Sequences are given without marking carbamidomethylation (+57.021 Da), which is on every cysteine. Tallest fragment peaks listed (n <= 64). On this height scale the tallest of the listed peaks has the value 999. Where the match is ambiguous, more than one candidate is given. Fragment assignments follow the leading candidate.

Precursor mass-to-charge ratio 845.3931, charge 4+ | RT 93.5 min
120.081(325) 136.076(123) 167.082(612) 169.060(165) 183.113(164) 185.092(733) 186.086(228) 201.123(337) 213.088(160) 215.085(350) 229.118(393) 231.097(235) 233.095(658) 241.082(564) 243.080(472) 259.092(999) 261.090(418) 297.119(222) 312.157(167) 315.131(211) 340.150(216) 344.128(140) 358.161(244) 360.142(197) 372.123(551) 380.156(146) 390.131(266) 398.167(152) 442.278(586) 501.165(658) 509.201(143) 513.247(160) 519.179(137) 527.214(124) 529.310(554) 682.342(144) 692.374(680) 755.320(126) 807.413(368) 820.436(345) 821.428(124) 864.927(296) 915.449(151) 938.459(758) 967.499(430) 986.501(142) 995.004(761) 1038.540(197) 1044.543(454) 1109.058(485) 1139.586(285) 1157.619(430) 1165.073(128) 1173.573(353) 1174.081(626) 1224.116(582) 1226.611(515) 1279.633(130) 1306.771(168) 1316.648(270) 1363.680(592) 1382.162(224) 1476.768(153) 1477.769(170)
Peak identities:
442.278 y4
529.310 y5 +S
692.374 y6 +Y
820.436 y7 +Q
967.499 y8 +F
1038.540 y9 +A
1139.586 y10 +T
1226.611 y11 +S
1363.680 y12 +H
682.342 y12²⁺
1476.768 y13 +L
807.413 y14²⁺ +H
864.927 y15²⁺ +D
938.459 y16²⁺ +F
995.004 y17²⁺ +I
1044.543 y18²⁺ +V
1109.058 y19²⁺ +E
1173.573 y20²⁺ +E
1224.116 y21²⁺ +T
1316.648 y23²⁺ +GQ
261.090 b2 +EM
390.131 b3 +E
519.179 b4 +E
986.501 y17-NH3²⁺
1165.073 y20-NH3²⁺
1279.633 y22-NH3²⁺
243.080 b2-H2O
372.123 b3-H2O
501.165 b4-H2O
233.095 a2
167.082 internal SP-H2O
185.092 internal SP
186.086 internal GQ
201.123 internal EV-CO
213.088 internal TE-H2O
229.118 internal EV
231.097 internal TE
241.082 internal EE-H2O
259.092 internal EE
297.119 internal EGQ-H2O
315.131 internal EGQ
340.150 internal EEV-H2O
358.161 internal EEV
360.142 internal TEE
513.247 internal IFDH
120.081 Imm-F
136.076 Imm-Y
1174.081 y20²⁺ M+1
1477.769 y13 M+1
Potential peptides:
* EMEEVEGQTEEVIFDHLHSTAFQYSPLGR (prob. 0.99)
Modifications: none
Chemical formula: C148H220N38O51S
Precursor mass error: -2.3 ppm
Bonds covered: 22 of 28
Organism: Solanum lycopersicum
Measured neutral mass: 3377.543 Da
Order not shown by the fragments: E1-M2, V5-E6, G7-Q8, P26-R29

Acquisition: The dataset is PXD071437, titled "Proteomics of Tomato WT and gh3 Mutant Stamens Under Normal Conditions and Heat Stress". The biological material was derived from Solanum lycopersicum. The sample: strain: Micro-Tom; material: stamens from 10 mm floral buds. The protease used was trypsin. Data were collected on Q Exactive.